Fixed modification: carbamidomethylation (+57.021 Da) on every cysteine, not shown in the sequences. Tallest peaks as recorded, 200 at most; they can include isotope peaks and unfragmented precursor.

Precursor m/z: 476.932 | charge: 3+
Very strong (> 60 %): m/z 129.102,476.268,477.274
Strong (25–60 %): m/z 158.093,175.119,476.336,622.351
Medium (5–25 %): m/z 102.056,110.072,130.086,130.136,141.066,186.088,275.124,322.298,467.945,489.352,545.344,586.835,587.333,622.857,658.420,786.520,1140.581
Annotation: E immonium at 102.056, a2 at 158.093, y1 at 175.119, b2 at 186.088, y4 at 545.344, y9(2+) at 586.835, y9(2+) 13C at 587.333, y10(2+) at 622.351, y10(2+) 13C at 622.857, y5 at 658.420, y6 at 786.520
Candidate sequences: {"NAAEEQKLKLER": "secure"}
Mods: none | Elemental formula: C60H105N19O21 | Calculated monoisotopic mass: 1427.7732 Da | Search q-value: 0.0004 | Protein: PRKR-interacting protein 1 (PRKRIP1, Q9H875) | Residues: 26-37 | Observed mass: 1427.774 Da | Order taken from the database: N1-A2, E4-Q6, K9-E11

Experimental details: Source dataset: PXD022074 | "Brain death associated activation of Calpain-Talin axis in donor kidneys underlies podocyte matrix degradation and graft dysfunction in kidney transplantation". The sample was sourced from Homo sapiens. Sample details: run type: fraction series; material: kidney cortex biopsy, pooled; fraction: gel slice 19. The protease used was trypsin. The peptides were measured on Q Exactive HF.